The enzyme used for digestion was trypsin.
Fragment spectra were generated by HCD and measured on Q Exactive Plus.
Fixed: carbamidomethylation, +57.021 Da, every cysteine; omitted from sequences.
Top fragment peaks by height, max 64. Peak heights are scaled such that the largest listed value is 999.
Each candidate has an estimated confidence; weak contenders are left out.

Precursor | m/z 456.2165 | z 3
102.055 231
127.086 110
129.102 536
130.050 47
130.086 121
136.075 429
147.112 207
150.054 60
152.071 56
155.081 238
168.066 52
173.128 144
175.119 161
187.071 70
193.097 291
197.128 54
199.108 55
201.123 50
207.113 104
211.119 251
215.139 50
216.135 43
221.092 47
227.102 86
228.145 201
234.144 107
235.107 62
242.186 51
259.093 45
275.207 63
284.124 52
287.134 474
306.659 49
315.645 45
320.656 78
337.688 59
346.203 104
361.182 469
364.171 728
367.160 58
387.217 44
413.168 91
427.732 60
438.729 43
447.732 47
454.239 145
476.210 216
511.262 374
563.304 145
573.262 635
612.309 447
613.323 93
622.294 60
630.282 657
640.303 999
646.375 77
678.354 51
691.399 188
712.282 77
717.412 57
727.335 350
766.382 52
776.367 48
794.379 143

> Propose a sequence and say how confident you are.
#1 ARPEGEPGPDGER | confident, 99%

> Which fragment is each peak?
{"imm E": 102.055, "internal PG-CO": 127.086, "internal PG": 155.081, "y1+": 175.119, "internal EG": 187.071, "internal PE-CO": 199.108, "b2-NH3+": 211.119, "internal PE": 227.102, "b2+": 228.145, "internal PEG": 284.124, "y5++": 287.134, "y6++": 315.645, "b6++": 320.656, "y3+": 361.182, "y7++": 364.171, "internal PGPD": 367.160, "internal PEGE": 413.168, "b4+": 454.239, "y4+": 476.210, "b5+": 511.262, "y5+": 573.262, "a6+": 612.309, "b6-H2O+": 622.294, "y6+": 630.282, "b6+": 640.303, "y7+": 727.335, "a8+": 766.382, "b8-H2O+": 776.367, "b8+": 794.379}

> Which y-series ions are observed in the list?
y1, y3, y4, y5, y6 and y7.

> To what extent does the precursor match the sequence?
+0.3 ppm, based on a calculated m/z of 456.2164.

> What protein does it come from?
SAM-dependent MTase RsmB/NOP-type domain-containing protein (Mp_3g05200, A0AAF6AXL6), residues 34 to 46; it is shared, with other genes numbering 1.